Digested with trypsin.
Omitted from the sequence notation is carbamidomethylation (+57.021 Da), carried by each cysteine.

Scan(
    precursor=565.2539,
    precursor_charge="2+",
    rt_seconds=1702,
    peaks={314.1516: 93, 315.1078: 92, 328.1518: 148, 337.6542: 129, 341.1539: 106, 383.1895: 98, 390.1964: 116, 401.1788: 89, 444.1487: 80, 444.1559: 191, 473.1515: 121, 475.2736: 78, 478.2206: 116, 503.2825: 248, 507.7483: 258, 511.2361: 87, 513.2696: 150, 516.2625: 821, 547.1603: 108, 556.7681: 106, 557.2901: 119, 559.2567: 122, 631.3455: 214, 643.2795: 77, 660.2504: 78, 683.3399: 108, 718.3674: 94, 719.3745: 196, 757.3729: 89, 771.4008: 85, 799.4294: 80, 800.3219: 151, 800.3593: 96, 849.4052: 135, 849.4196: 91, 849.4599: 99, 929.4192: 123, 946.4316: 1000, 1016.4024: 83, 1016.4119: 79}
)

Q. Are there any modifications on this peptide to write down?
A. Yes, it is modified: phosphorylation on S2.

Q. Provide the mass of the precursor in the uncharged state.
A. 1128.493 Da, found by subtracting 1.00728 from the m/z and multiplying the difference by 2.

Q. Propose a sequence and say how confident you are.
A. LS(ph)MSQLNEK - 99%

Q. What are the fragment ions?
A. b3-H3PO4 314.1516 | y3 390.1964 | b4-H3PO4 401.1788 | y4 503.2825 | parent-H3PO4++ 516.2625 | y5 631.3455 | y6 718.3674 | y7 849.4196 | y8 1016.4119

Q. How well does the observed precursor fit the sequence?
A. Theoretical m/z 565.2516; mass error +4.1 ppm.

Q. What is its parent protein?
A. ATP-dependent RNA helicase A (DHX9, Q08211), residues 622 to 630.